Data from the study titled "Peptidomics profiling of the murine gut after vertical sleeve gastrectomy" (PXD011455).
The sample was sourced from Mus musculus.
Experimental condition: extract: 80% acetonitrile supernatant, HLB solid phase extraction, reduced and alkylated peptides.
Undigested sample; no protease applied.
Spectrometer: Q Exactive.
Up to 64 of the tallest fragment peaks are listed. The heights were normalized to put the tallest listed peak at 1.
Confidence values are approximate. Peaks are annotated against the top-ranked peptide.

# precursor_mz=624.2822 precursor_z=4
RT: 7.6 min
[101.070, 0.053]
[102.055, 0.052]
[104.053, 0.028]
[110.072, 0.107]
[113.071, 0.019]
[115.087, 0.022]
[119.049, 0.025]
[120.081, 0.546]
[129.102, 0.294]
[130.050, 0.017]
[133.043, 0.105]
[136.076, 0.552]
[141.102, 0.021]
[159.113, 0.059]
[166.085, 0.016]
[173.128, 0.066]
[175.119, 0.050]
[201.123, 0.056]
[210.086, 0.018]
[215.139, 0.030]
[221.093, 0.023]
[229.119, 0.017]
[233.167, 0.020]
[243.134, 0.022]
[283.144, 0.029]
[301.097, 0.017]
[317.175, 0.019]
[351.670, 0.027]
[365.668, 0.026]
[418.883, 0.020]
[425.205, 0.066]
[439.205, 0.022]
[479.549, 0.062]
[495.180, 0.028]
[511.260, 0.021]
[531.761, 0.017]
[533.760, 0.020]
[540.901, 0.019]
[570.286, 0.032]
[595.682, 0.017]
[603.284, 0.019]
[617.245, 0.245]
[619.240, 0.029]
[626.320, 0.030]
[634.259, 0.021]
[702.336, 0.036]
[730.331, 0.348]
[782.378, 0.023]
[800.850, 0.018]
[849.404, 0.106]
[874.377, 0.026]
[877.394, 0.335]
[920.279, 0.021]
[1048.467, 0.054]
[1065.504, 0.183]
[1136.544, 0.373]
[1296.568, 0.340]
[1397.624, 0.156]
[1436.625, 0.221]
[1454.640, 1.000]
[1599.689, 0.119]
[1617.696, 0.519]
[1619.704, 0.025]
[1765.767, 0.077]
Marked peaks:
y1: 175.119
y3: 495.180
y8: 1065.504
y9: 1136.544
y10: 1296.568
y11: 1397.624
y12: 1454.640
y13: 1617.696
b5: 617.245
b6: 730.331
b6(2+): 365.668
b7: 877.394
b7(2+): 439.205
y4-17: 634.259
y8-17: 1048.467
y12-18: 1436.625
y13-18: 1599.689
y13-17(2+): 800.850
y14-17(2+): 874.377
a1: 133.043
a6: 702.336
a7: 849.404
internal-EL-28: 215.139
internal-YG: 221.093
internal-EL: 243.134
imm. E: 102.055
imm. F: 120.081
imm. Y: 136.076
Best match: C[Carbamidomethyl]NRGELFYGTC[Carbamidomethyl]AGPFLRC[Carbamidomethyl]C[Carbamidomethyl]R - very high
PTMs: carbamidomethylation on C1, carbamidomethylation on C11, carbamidomethylation on C18 and carbamidomethylation on C19
Monoisotopic mass: 2493.0922 Da
Mass error: +3.0 ppm
Share of listed intensity explained: 80%
Bond coverage: 10 of 19
Measured neutral mass: 2493.100 Da
Residues whose order the peaks leave open: C1-E5, G13-R17